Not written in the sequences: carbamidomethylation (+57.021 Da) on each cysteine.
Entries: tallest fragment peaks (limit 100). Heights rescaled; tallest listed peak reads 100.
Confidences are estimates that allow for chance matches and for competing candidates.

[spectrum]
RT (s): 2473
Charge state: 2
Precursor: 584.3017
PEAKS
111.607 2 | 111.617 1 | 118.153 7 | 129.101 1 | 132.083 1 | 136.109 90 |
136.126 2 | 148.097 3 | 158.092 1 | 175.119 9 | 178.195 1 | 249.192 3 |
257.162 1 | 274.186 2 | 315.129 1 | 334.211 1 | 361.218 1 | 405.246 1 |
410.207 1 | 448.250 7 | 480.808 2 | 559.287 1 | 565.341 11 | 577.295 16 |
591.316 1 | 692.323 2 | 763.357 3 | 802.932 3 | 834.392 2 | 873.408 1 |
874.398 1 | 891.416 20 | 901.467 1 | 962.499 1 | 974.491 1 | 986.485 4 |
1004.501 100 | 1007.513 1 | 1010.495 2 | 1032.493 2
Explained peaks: {"1004.501": "y10", "136.109": "a1", "891.416": "y9", "577.295": "y5", "175.119": "y1", "448.250": "y4", "986.485": "y10-H2O", "763.357": "y7", "249.192": "a2", "692.323": "y6", "274.186": "y2", "834.392": "y8", "405.246": "b4", "315.129": "GAAD internal", "334.211": "b3", "158.092": "y1-NH3", "361.218": "y3", "257.162": "y2-NH3", "559.287": "y5-H2O", "591.316": "b6", "873.408": "y9-H2O", "874.398": "y9-NH3"}
Shortlist:
#1 [+32.0564]-MLGAADESSVR	0.90
PTMs: a deuterated dimethyl label on the N-terminus; Calculated monoisotopic mass: 1166.5903 Da; Error: -1.3 ppm; Matched intensity: 86%; Protein match: Kinesin-like protein KIF21A (Kif21a, Q9QXL2); Neutral mass: 1166.589 Da; Order not shown by the fragments: none

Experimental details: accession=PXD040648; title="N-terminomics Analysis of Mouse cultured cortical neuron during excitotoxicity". Sample origin: Mus musculus. Experimental condition: strain: C57BL/6; material: primary cortical neurons (embryonic, 7 days in vitro); medium: neurobasal medium with B27; extract: N-terminal peptide enrichment (TAILS); fraction: fraction 1. For digestion, trypsin was used. Instrument and fragmentation method: LTQ Orbitrap, HCD.